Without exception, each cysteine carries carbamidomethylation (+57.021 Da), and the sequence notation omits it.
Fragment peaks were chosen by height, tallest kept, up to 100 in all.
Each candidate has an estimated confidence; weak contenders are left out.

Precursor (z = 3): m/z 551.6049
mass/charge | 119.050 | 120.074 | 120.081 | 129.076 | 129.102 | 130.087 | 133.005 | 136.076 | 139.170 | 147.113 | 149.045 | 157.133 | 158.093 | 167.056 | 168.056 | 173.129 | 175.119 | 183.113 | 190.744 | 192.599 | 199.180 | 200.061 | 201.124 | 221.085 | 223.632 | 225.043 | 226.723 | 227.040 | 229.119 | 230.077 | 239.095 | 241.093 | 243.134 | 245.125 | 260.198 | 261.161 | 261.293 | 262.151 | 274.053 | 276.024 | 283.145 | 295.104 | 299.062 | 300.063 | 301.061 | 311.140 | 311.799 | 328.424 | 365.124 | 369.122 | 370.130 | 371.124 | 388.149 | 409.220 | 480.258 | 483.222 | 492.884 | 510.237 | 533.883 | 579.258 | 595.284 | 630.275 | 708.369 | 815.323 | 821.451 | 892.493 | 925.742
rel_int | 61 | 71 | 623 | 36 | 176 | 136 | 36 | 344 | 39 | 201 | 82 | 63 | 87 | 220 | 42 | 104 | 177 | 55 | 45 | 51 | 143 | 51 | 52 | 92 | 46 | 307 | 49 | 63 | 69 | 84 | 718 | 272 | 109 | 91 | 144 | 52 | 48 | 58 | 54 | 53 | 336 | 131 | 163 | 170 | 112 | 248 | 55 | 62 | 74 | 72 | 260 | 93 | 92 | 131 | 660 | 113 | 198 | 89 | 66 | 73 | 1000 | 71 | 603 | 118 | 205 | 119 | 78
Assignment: NDGTIEMALLDAFSR (0.99)
Formula: C70H113N19O25S; Share of listed intensity explained: 43%; Bond coverage: 11 of 14; Neutral mass: 1651.793 Da; Residues the ladder does not order: N1-D2, G3-T4, I5-E6
Marked peaks: 595.284 [y5], 480.258 [y4], 120.081 [imm F], 708.369 [y6], 821.451 [y7], 175.119 [y1], 409.220 [y3], 892.493 [y8], 815.323 [b8-NH3], 483.222 [b5-H2O], 243.134 [internal IE], 371.124 [b4-NH3], 388.149 [b4], 245.125 [y2-NH3], 158.093 [y1-NH3], 230.077 [b2], 630.275 [b6], 229.119 [internal LD], 262.151 [y2], 201.124 [internal LD-CO]

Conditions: Cleavage enzyme: trypsin. Fragmented by HCD.